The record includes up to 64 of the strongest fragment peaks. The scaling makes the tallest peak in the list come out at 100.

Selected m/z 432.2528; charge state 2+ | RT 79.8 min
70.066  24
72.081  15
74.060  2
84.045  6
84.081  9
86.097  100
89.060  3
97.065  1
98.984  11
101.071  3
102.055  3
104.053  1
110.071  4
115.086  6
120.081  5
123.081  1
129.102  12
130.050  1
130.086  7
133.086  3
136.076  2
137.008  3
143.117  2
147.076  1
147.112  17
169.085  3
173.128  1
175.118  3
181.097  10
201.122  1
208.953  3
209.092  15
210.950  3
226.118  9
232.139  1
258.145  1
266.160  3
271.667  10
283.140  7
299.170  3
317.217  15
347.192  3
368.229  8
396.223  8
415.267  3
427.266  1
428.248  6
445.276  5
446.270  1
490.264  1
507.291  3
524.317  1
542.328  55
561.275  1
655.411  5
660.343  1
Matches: {"[-17.0265]-QPLPQGIK": 0.99}
Monoisotopic mass: 862.4913 Da
Matched intensity: 76%
Interpreted peaks: 86.097 [imm L/I], 542.328 [y5], 70.066 [imm P], 147.112 [y1], 209.092 [b2], 317.217 [y3], 129.102 [y1-H2O], 181.097 [a2], 271.667 [y5++], 226.118 [PQ internal], 84.081 [imm K-NH3], 396.223 [LPQG internal], 130.086 [y1-NH3], 283.140 [PQG internal], 84.045 [a1], 428.248 [y4-NH3], 655.411 [y6], 445.276 [y4], 101.071 [imm Q], 299.170 [QGI internal], 427.266 [y4-H2O]

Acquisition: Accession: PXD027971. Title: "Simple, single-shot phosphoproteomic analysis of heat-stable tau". The study covers Macaca mulatta and Rattus norvegicus. Conditions of this sample: material: dorsolateral prefrontal cortex; time: 19.5 years of age; age group: aged, low tau phosphorylation; extract: heat-stable fraction, total lysate (unenriched). The proteins had been digested by trypsin. Tandem mass spectra were obtained on Q Exactive.